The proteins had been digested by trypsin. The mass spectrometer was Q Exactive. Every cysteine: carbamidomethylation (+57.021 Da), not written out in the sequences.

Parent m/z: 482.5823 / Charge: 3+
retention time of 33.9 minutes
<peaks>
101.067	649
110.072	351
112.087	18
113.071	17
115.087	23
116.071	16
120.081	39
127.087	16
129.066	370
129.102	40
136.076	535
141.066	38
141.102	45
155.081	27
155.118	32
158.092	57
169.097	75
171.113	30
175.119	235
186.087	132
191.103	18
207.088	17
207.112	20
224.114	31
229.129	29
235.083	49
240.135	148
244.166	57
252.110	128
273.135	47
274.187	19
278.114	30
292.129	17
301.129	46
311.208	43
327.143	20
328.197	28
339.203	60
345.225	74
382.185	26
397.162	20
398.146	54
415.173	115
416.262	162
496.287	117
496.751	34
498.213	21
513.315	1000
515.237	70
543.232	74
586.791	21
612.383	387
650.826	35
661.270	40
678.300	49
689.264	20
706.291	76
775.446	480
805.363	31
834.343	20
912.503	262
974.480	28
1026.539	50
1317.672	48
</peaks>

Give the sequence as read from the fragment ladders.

The precursor at m/z 482.5823, charge 3+, has a neutral mass of 1444.725 Da.

The y ladder begins at 19.018 (water plus a proton) and is read from the C-terminus:
y1 175.119: +156.101 = R
y2 274.187: +99.068 = V
y3 345.225: +71.038 = A
y4 416.262: +71.037 = A
y5 513.315: +97.053 = P
y6 612.383: +99.068 = V
y7 775.446: +163.063 = Y
y8 912.503: +137.057 = H
y ion 1317.672: +405.169 = a gap of unknown composition
Last y ion to whole peptide (MH+): 128.06 = a gap that may be Q, or A + G (this step gives no order)

b ladder (N-terminus first), start = proton (1.007):
b ion 129.066: +128.059 = a gap that may be Q, or A + G (this step gives no order)
b ion 186.087: +57.021 = G

The complement of y 912.503 lies 348.15 from b 186.087: a gap of unknown composition

Together the steps give [128.059 Da]G[348.15 Da]HYVPAAVR, with each open stretch written as its mass.

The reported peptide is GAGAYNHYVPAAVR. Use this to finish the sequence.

Gap 128.059 -> GA (128.059)
Gap 348.15 -> AYN (348.143)
Calculated mass 1444.721 Da; observed 1444.725 Da.

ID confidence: secure, 99%
Annotated peaks: y5 = 513.315; immonium Y = 136.076; y7 = 775.446; y6 = 612.383; b2 = 129.066; immonium H = 110.072; y8 = 912.503; y1 = 175.119; y4 = 416.262; int. PAA = 240.135; b3 = 186.087; int. NH = 252.110; y5-NH3 = 496.287; int. YNH = 415.173; int. PA = 169.097; y3 = 345.225; int. VPAA = 339.203; a3 = 158.092; y12 = 1317.672; int. HY-CO = 273.135; int. HY = 301.129; int. PA-CO = 141.102; y12-NH3²⁺ = 650.826; int. NH-CO = 224.114; int. AV = 171.113; int. YN = 278.114; y3-NH3 = 328.197; y10-NH3²⁺ = 586.791; b7-H2O²⁺ = 327.143; y2 = 274.187; immonium R-NH3 = 112.087; int. GAY = 292.129